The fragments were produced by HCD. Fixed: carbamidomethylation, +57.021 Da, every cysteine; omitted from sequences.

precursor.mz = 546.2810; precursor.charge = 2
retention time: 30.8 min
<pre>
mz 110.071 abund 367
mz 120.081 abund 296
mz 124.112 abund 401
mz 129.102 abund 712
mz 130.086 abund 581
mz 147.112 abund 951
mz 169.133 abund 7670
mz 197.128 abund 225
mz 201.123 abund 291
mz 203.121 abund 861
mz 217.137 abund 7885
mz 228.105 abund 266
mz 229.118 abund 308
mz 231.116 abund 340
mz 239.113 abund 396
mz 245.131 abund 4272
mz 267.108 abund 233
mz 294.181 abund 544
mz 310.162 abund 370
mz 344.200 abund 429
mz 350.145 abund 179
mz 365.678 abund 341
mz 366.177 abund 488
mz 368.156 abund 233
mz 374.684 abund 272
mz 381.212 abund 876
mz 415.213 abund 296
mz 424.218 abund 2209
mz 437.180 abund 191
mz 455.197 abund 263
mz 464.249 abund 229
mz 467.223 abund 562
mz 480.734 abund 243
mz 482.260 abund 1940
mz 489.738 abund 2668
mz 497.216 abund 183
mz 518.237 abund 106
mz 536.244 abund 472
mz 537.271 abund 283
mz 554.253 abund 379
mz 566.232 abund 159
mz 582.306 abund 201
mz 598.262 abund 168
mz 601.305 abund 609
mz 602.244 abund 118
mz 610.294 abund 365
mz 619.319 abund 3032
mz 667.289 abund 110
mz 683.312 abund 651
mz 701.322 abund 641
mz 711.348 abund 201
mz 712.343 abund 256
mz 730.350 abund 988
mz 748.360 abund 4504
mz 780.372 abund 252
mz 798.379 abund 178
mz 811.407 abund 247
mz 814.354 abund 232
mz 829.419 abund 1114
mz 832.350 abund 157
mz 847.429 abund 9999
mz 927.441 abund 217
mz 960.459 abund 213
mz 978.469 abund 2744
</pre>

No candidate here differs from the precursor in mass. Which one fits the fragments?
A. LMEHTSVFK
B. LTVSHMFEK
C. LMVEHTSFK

C; LMVEHTSFK. The b and y ions that match come to 8 for A, 3 for B and 17 for C.

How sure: 99%
Annotated peaks: 110.071: immonium H, 120.081: immonium F, 129.102: y1-H2O, 130.086: y1-NH3, 147.112: y1, 201.123: internal VE-CO, 203.121: internal MV-CO, 217.137: a2, 229.118: internal VE, 231.116: internal MV, 239.113: internal HT, 245.131: b2, 267.108: internal EH, 294.181: y2, 310.162: y5^2+, 344.200: b3, 350.145: internal EHT-H2O, 365.678: y6-H2O^2+, 366.177: internal VEH, 368.156: internal EHT, 374.684: y6^2+, 381.212: y3, 415.213: y7-H2O^2+, 424.218: y7^2+, 464.249: y4-H2O, 467.223: internal VEHT, 480.734: y8-H2O^2+, 482.260: y4, 489.738: y8^2+, 497.216: internal MVEH, 537.271: precursor-H2O^2+, 582.306: a5, 601.305: y5-H2O, 610.294: b5, 619.319: y5, 711.348: b6, 730.350: y6-H2O, 748.360: y6, 780.372: b7-H2O, 798.379: b7, 829.419: y7-H2O, 847.429: y7, 927.441: b8-H2O, 960.459: y8-H2O, 978.469: y8